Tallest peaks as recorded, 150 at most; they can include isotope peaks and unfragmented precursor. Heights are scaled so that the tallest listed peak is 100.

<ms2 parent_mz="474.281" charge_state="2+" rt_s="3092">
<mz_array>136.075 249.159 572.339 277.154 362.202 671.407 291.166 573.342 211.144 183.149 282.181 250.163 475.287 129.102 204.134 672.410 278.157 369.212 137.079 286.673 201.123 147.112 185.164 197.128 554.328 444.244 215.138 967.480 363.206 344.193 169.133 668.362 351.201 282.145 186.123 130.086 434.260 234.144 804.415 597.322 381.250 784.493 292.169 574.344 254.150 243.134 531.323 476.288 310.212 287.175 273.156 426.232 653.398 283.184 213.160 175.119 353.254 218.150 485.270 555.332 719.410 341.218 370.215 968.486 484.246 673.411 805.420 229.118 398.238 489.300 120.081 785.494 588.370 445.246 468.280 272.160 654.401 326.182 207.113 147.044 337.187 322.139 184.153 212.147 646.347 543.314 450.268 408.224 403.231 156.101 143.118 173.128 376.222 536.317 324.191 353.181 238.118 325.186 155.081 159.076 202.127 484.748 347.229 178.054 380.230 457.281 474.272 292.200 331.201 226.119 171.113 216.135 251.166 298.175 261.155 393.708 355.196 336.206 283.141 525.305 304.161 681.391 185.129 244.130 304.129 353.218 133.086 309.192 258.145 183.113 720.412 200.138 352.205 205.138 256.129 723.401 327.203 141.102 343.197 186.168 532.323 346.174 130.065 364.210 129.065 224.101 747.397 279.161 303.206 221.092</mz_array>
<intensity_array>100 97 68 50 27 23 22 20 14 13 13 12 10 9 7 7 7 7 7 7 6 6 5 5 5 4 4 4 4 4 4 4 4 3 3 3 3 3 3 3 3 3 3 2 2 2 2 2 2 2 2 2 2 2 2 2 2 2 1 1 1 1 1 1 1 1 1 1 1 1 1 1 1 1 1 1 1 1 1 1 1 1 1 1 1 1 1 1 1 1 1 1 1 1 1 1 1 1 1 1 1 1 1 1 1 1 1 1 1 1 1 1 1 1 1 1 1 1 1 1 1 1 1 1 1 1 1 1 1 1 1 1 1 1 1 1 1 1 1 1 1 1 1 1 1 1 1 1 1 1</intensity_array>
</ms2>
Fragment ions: 147.112 -> y1+ +K, 204.134 -> y2+ +G, 291.166 -> y3+ +S, 362.202 -> y4+ +A, 572.339 -> y6+ +PL, 286.673 -> y6++, 671.407 -> y7+ +V, 336.206 -> y7++, 784.493 -> y8+ +L, 277.154 -> b2+ +YL, 376.222 -> b3+ +V, 129.102 -> y1-H2O+, 130.086 -> y1-NH3+, 186.123 -> y2-H2O+, 273.156 -> y3-H2O+, 344.193 -> y4-H2O+, 457.281 -> y5-H2O+, 554.328 -> y6-H2O+, 653.398 -> y7-H2O+, 327.203 -> y7-H2O++, 249.159 -> a2+, 159.076 -> int(AS), 169.133 -> int(VP-CO), 183.149 -> int(PL-CO), 185.129 -> int(LA), 185.164 -> int(LV-CO), 197.128 -> int(VP), 211.144 -> int(PL), 213.160 -> int(LV), 254.150 -> int(LAS-H2O), 272.160 -> int(LAS), 282.181 -> int(PLA), 310.212 -> int(LVP), 369.212 -> int(PLAS), 381.250 -> int(VPLA), 426.232 -> int(PLASG), 136.075 -> imm. Y, 137.079 -> imm. Y 13C, 184.153 -> int(PL-CO) 13C, 186.168 -> int(LV-CO) 13C, 205.138 -> y2+ 13C, 212.147 -> int(PL) 13C, 250.163 -> a2+ 13C, 251.166 -> a2+ 13C2, 278.157 -> b2+ 13C, 279.161 -> b2+ 13C2, 283.184 -> int(PLA) 13C, 287.175 -> y6++ 13C, 292.169 -> y3+ 13C, 363.206 -> y4+ 13C, 364.210 -> y4+ 13C2, 370.215 -> int(PLAS) 13C, 555.332 -> y6-H2O+ 13C, 573.342 -> y6+ 13C, 574.344 -> y6+ 13C2, 654.401 -> y7-H2O+ 13C, 672.410 -> y7+ 13C, 673.411 -> y7+ 13C2, 785.494 -> y8+ 13C
Candidates:
1. YLVPLASGK - near certain
PTMs: none
Intensity explained: 83%
Backbone bonds with an ion: 7 of 8
Residues the ladder does not order: P4-L5

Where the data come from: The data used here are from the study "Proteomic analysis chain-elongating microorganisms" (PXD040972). Conditions of this sample: organism: Clostridium kluyveri-dominated enrichment culture; material: cell pellet; medium: mineral medium. Proteins were subjected to digestion with trypsin. MS2 spectra: HCD, acquired on Q Exactive.